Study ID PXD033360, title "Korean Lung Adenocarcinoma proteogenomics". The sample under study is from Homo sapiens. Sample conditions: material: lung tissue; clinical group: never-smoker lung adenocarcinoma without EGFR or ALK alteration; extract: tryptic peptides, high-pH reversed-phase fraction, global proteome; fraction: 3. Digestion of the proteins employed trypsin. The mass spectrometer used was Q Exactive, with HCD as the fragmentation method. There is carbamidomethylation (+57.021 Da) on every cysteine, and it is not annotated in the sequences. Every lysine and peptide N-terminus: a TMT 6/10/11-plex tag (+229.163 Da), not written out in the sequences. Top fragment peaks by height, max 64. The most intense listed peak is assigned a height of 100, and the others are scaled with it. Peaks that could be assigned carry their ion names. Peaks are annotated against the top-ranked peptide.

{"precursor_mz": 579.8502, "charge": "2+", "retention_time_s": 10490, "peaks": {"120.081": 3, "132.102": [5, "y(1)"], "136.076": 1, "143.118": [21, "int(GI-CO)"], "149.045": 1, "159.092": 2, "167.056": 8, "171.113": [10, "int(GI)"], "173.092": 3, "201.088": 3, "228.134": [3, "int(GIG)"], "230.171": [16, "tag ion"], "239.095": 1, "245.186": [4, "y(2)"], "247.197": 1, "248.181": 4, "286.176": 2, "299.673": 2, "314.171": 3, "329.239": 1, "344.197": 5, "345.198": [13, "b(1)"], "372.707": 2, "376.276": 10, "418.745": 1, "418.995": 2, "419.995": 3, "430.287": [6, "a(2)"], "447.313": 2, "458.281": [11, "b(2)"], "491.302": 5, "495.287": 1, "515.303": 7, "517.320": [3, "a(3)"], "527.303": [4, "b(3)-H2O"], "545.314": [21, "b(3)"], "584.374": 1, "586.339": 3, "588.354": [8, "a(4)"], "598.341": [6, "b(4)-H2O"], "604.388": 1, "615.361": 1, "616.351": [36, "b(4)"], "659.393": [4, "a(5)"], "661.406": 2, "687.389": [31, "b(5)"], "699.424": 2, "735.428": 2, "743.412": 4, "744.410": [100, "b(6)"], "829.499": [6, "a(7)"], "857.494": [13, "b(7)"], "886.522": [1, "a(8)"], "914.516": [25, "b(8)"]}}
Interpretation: DLSAAGIGLL (prob. 99%)
Mods: only the fixed ones; Formula: C49[13C]4H92N11[15N]O16; Error: -0.0 ppm; Matched intensity: 80%; Backbone bonds with an ion: 9 of 9; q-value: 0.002; From protein: Matrin-3 (MATR3, P43243); Residues: 20-29; Termini: one end was not made by the enzyme; Residues the ladder does not order: none